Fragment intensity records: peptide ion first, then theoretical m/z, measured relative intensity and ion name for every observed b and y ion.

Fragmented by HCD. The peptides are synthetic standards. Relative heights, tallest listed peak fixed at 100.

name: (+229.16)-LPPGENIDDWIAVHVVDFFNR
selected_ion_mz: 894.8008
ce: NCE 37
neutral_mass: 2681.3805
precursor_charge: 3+
MZ: [175.119, 289.162, 343.254, 436.230, 440.307, 517.264, 583.299, 594.381, 602.317, 698.326, 797.394, 837.467, 896.462, 950.551, 1033.521, 1065.578, 1122.048, 1132.590, 1170.574, 1180.605, 1203.627, 1316.711, 1366.684, 1479.768, 1502.790, 1550.805, 1617.817, 1649.874]
RelativeIntensity: [22, 5, 100, 9, 12, 34, 96, 13, 8, 24, 74, 47, 70, 11, 87, 12, 5, 30, 13, 99, 66, 19, 19, 7, 13, 6, 6, 5]
label: ["y1", "y2", "b1", "y3", "b2", "y8^2", "y4", "b4", "y10^2", "y5", "y6", "b6", "y7", "b7", "y8", "b8", "y19^2", "y9", "y20^2", "b9", "y10", "y11", "b10", "b11", "y12", "b12", "y13", "b13"]

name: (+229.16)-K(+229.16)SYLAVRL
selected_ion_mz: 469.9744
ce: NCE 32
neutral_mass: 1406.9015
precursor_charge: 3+
MZ: [132.102, 288.203, 294.218, 337.734, 387.271, 419.265, 458.309, 475.807, 511.326, 560.860, 734.456, 821.488, 1021.645]
RelativeIntensity: [5, 2, 12, 9, 2, 28, 12, 44, 100, 42, 4, 9, 2]
label: ["y1", "y2", "b1^2", "b2^2", "y3", "b3^2", "y4", "b4^2", "b5^2", "b6^2", "y6", "y7", "b5"]

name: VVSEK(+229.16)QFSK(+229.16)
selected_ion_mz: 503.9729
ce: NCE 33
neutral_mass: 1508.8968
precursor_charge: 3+
MZ: [199.144, 232.158, 286.176, 376.276, 386.742, 463.308, 548.350, 610.376, 612.871, 656.387, 705.922, 738.435, 772.477]
RelativeIntensity: [17, 2, 2, 15, 2, 45, 20, 23, 12, 100, 8, 11, 4]
label: ["b2", "y2^2", "b3", "y1", "b5^2", "y2", "y5^2", "y3", "y6^2", "y7^2", "y8^2", "y4", "b5"]

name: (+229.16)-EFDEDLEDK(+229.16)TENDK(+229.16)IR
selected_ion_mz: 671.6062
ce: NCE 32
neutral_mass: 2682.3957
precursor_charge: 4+
MZ: [175.119, 288.203, 323.234, 359.213, 380.748, 437.769, 487.965, 502.290, 506.281, 526.307, 552.814, 569.321, 607.016, 621.308, 645.358, 645.461, 688.372, 726.715, 731.443, 750.351, 775.737, 788.957, 790.398, 799.407, 837.102, 840.922, 853.478, 865.378, 905.443, 910.020, 962.465, 967.533, 978.462, 1019.978, 1107.504, 1163.102, 1222.531]
RelativeIntensity: [17, 1, 33, 8, 5, 21, 57, 1, 3, 15, 2, 2, 100, 22, 11, 1, 28, 3, 4, 6, 11, 4, 4, 10, 27, 2, 5, 43, 9, 1, 1, 1, 4, 11, 3, 1, 10]
label: ["y1", "y2", "y3^2", "b1", "y4^2", "y5^2", "y8^3", "y6^2", "b2", "y9^3", "y7^2", "y10^3", "y11^3", "b3", "y12^3", "y3", "y13^3", "y14^3", "y8^2", "b4", "y15^3", "y9^2", "b9^2", "b14^3", "b15^3", "b10^2", "y10^2", "b5", "b11^2", "y11^2", "b12^2", "y12^2", "b6", "b13^2", "b7", "y15^2", "b8"]

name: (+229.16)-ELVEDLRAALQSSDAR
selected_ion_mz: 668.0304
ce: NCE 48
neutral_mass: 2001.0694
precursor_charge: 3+
MZ: [175.119, 246.156, 359.213, 361.183, 448.215, 472.297, 535.247, 542.814, 571.365, 594.328, 613.851, 663.306, 670.393, 700.408, 776.390, 815.435, 847.427, 918.464]
RelativeIntensity: [28, 100, 26, 1, 1, 16, 3, 1, 9, 5, 2, 2, 1, 5, 2, 12, 2, 4]
label: ["y1", "y2", "b1", "y3", "y4", "b2", "y5", "b7^2", "b3", "y11^2", "b9^2", "y6", "b10^2", "b4", "y7", "b5", "y8", "y9"]

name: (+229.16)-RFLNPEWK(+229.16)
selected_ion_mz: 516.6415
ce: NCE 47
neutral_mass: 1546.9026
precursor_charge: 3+
MZ: [193.639, 267.173, 323.716, 376.276, 380.737, 386.271, 429.263, 493.785, 533.340, 562.355, 646.424, 691.398, 760.467, 788.450, 857.519, 986.562]
RelativeIntensity: [61, 11, 10, 100, 39, 31, 27, 15, 10, 81, 13, 23, 31, 18, 2, 6]
label: ["b1^2", "b2^2", "b3^2", "y1", "b4^2", "b1", "b5^2", "b6^2", "b2", "y2", "b3", "y3", "b4", "y4", "b5", "b6"]

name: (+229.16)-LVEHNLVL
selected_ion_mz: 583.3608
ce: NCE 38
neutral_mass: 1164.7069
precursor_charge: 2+
MZ: [231.170, 343.254, 354.716, 411.737, 412.237, 442.323, 468.279, 571.365, 708.424, 822.467, 823.467]
RelativeIntensity: [1, 2, 51, 100, 48, 4, 12, 26, 9, 2, 1]
label: ["y2", "b1", "b4^2", "b5^2", "y7^2", "b2", "b6^2", "b3", "b4", "b5", "y7"]